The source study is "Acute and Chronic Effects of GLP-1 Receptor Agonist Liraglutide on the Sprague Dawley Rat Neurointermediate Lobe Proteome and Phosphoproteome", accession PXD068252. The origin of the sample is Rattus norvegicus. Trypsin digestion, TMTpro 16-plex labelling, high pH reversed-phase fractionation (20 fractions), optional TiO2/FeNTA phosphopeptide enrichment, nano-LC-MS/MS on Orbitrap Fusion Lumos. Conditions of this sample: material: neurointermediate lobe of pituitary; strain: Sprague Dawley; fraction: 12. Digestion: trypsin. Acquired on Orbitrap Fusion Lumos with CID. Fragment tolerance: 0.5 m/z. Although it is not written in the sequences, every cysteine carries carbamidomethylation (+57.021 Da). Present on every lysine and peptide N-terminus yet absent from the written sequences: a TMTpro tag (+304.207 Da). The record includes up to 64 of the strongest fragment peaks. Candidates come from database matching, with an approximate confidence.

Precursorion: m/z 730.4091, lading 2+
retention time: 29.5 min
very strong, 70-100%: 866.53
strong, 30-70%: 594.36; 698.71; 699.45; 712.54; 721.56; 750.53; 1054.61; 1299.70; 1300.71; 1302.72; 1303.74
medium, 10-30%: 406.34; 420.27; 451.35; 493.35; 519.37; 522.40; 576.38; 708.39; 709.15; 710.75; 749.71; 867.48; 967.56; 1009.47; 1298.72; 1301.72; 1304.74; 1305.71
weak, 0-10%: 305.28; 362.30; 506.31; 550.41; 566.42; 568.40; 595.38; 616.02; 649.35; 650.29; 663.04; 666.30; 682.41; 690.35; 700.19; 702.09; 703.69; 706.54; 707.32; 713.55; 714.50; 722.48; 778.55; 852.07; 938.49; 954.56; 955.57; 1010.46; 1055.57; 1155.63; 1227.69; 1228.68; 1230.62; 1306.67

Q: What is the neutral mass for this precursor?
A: That works out to 1458.804 Da: (m/z − 1.00728) × 2.

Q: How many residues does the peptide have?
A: It has 8 residues.

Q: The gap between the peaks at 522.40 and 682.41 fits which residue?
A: They sit 160.01 apart, and that matches cysteine (C) with carbamidomethylation (residue mass 160.03).

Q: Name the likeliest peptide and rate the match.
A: TSTPSCAK
Confidence in the match: secure

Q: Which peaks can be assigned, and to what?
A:
406.34: b1
451.35: y1
493.35: b2
522.40: y2
566.42: a3
576.38: b3-H2O
594.36: b3
595.38: b3 13C
682.41: y3
721.56: parent-H2O++
778.55: b5
866.53: y5
867.48: y5 13C
938.49: b6
967.56: y6
1009.47: b7
1010.46: b7 13C
1054.61: y7
1055.57: y7 13C

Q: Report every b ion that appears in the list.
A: b1, b2, b3, b5, b6 and b7.

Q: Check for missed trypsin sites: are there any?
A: Missed cleavages: none.

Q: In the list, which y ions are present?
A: y1, y2, y3, y5, y6 and y7.

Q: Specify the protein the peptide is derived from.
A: Microtubule-associated protein tau (Mapt, P19332), residues 387 to 394.